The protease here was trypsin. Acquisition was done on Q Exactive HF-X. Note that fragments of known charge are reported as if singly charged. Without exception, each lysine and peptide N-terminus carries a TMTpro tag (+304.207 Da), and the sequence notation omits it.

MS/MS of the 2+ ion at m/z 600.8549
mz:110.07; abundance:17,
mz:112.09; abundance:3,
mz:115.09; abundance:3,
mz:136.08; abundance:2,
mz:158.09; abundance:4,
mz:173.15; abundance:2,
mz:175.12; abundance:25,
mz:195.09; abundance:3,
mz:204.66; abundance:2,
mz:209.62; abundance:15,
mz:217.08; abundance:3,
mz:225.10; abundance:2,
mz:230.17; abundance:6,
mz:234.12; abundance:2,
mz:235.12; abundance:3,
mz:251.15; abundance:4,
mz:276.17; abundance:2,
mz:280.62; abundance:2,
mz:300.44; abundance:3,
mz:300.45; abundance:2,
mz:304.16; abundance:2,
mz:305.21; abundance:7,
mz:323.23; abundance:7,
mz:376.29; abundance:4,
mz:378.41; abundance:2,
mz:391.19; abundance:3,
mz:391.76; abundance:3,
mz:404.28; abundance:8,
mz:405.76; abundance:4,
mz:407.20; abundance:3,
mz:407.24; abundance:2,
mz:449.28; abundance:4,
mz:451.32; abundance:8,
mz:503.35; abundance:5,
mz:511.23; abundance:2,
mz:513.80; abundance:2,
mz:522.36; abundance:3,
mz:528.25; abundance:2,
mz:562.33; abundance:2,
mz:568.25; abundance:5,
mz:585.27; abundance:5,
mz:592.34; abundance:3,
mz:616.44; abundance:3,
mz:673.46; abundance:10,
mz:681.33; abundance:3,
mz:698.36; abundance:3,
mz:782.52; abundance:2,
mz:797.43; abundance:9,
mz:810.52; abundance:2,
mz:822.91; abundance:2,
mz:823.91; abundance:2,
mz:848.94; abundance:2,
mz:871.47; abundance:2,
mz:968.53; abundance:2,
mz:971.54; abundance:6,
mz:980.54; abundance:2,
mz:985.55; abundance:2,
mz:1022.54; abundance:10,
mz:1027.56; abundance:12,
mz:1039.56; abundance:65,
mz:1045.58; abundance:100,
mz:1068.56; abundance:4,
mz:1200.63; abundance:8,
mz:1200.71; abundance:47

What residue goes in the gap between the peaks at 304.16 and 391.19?
The gap equals 87.03 and corresponds to serine (S), which has a residue mass of 87.03.

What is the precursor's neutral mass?
1199.695 Da, i.e. (m/z − 1.00728) × 2.

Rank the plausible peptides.
VVLGHSER (high, 99%)

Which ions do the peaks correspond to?
110.07 imm(H), 112.09 imm(R-NH3), 158.09 y1-NH3, 175.12 y1, 304.16 y2, 305.21 cleaved tag, 376.29 a1, 391.19 y3, 404.28 b1, 405.76 b5++, 407.24 int VLGH, 449.28 b6++, 503.35 b2, 511.23 y4-NH3, 513.80 b7++, 528.25 y4, 568.25 y5-NH3, 585.27 y5, 592.34 precursor-NH3++, 616.44 b3, 673.46 b4, 681.33 y6-NH3, 698.36 y6, 782.52 a5, 797.43 y7, 810.52 b5, 1200.71 precursor

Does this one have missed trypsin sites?
Missed cleavages: none.